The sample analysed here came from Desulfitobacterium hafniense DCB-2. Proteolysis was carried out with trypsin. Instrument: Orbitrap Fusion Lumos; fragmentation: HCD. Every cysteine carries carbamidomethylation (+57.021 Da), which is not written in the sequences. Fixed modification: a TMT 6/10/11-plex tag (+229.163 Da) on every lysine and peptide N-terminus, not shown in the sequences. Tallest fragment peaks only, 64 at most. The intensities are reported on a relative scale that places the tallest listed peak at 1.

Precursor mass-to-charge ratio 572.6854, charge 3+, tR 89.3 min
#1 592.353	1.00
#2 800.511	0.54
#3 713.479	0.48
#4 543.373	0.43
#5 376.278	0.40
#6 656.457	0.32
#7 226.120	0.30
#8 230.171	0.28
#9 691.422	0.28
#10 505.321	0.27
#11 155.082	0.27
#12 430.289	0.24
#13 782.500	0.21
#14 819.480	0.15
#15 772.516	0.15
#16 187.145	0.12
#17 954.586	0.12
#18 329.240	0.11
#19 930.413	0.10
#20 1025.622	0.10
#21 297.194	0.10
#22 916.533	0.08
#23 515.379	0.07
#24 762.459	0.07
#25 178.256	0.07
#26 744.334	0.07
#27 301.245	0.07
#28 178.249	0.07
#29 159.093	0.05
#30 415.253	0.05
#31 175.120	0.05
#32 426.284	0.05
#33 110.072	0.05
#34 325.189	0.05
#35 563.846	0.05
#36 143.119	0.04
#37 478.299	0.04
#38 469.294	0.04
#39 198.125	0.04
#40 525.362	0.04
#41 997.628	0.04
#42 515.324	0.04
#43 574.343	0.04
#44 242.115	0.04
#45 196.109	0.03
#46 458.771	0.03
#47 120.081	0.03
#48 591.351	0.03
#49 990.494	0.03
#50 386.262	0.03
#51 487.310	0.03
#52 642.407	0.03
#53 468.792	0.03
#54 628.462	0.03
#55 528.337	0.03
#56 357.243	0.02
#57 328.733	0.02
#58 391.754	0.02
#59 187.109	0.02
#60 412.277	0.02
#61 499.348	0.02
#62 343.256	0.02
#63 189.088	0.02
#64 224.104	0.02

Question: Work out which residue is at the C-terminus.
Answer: The residue is lysine (K).

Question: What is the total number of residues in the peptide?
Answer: 13 residues in total.

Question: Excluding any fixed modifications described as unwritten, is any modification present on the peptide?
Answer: None to report.

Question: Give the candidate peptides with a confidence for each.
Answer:
- VTILGSPGAVSEK (prob. 99%)

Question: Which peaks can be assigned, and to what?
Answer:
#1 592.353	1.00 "y3"
#2 800.511	0.54 "b6"
#3 713.479	0.48 "b5"
#4 543.373	0.43 "b3"
#5 376.278	0.40 "y1"
#6 656.457	0.32 "b4"
#7 226.120	0.30 "internal PGA"
#8 230.171	0.28 "cleaved tag"
#9 691.422	0.28 "y4"
#10 505.321	0.27 "y2"
#11 155.082	0.27 "internal PG"
#12 430.289	0.24 "b2"
#13 782.500	0.21 "b6-H2O"
#14 819.480	0.15 "y6"
#15 772.516	0.15 "a6"
#16 187.145	0.12 "n/a"
#17 954.586	0.12 "b8"
#18 329.240	0.11 "b1"
#19 930.413	0.10 "n/a"
#20 1025.622	0.10 "b9"
#21 297.194	0.10 "n/a"
#22 916.533	0.08 "y7"
#23 515.379	0.07 "a3"
#24 762.459	0.07 "y5"
#25 178.256	0.07 "n/a"
#26 744.334	0.07 "n/a"
#27 301.245	0.07 "a1"
#28 178.249	0.07 "n/a"
#29 159.093	0.05 "n/a"
#30 415.253	0.05 "n/a"
#31 175.120	0.05 "n/a"
#32 426.284	0.05 "n/a"
#33 110.072	0.05 "n/a"
#34 325.189	0.05 "internal PGAV"
#35 563.846	0.05 "n/a"
#36 143.119	0.04 "n/a"
#37 478.299	0.04 "n/a"
#38 469.294	0.04 "n/a"
#39 198.125	0.04 "n/a"
#40 525.362	0.04 "b3-H2O"
#41 997.628	0.04 "a9"
#42 515.324	0.04 "n/a"
#43 574.343	0.04 "y3-H2O"
#44 242.115	0.04 "internal GSP"
#45 196.109	0.03 "n/a"
#46 458.771	0.03 "y7++"
#47 120.081	0.03 "n/a"
#48 591.351	0.03 "n/a"
#49 990.494	0.03 "n/a"
#50 386.262	0.03 "n/a"
#51 487.310	0.03 "y2-H2O"
#52 642.407	0.03 "n/a"
#53 468.792	0.03 "n/a"
#54 628.462	0.03 "a4"
#55 528.337	0.03 "n/a"
#56 357.243	0.02 "n/a"
#57 328.733	0.02 "n/a"
#58 391.754	0.02 "n/a"
#59 187.109	0.02 "internal VS"
#60 412.277	0.02 "b2-H2O"
#61 499.348	0.02 "n/a"
#62 343.256	0.02 "n/a"
#63 189.088	0.02 "n/a"
#64 224.104	0.02 "internal GSP-H2O"

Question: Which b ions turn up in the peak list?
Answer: b1, b2, b3, b4, b5, b6, b8 and b9.

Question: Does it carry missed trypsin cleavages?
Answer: No, none.

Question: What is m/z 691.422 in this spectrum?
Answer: m/z 691.422 corresponds to y4, i.e. the last 4 residues (VSEK), charge 1+.

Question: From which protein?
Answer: Glycoside hydrolase family 18 (Dhaf_4489, B8FWJ2), residues 118 to 130.